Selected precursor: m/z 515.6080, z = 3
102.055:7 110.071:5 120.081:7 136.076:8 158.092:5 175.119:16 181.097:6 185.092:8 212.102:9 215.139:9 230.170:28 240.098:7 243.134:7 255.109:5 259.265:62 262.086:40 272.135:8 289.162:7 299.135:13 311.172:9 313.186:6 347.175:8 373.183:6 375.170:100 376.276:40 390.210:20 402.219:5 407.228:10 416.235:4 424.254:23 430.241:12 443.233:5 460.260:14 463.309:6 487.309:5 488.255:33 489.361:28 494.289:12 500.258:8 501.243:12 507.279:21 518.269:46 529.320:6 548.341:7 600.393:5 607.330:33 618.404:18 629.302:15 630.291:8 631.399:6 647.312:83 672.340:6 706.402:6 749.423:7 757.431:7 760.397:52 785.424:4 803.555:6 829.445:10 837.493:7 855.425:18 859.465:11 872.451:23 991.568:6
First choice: M[+15.9949]NLIPTVIEQTNR
Certainty: 0.99
Modifications: oxidation on M1 | Theoretical neutral mass: 1543.8028 Da | Error: -0.4 ppm | Bonds covered: 10 of 12 | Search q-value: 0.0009 | Protein's organism: Bacillus subtilis | Order not fixed by the main ion series: M1-N2, P5-T6
Matched peaks:
- immonium E, 102.055
- y1-NH3, 158.092
- y1, 175.119
- int IE-CO, 215.139
- int IE, 243.134
- b2, 262.086
- y2-NH3, 272.135
- y2, 289.162
- b3-CH4SO, 311.172
- a3, 347.175
- y3-NH3, 373.183
- b3, 375.170
- y3, 390.210
- b4-CH4SO, 424.254
- a4, 460.260
- b4, 488.255
- y4-H2O, 500.258
- y4-NH3, 501.243
- y4, 518.269
- y5-H2O, 629.302
- y5-NH3, 630.291
- y5, 647.312
- a7, 757.431
- y6, 760.397
- b7, 785.424
- y7, 859.465

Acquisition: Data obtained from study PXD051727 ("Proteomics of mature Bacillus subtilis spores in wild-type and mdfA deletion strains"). Origin (species): Bacillus subtilis PY79. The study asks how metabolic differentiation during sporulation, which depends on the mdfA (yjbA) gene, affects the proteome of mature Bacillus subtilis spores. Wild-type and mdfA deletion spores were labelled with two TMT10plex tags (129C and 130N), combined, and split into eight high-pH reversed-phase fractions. Recorded for this sample: strain: PY79; material: mature spores; extract: high pH reversed-phase peptide fraction; fraction: 2. Digestion: trypsin. Instrument = Orbitrap Fusion.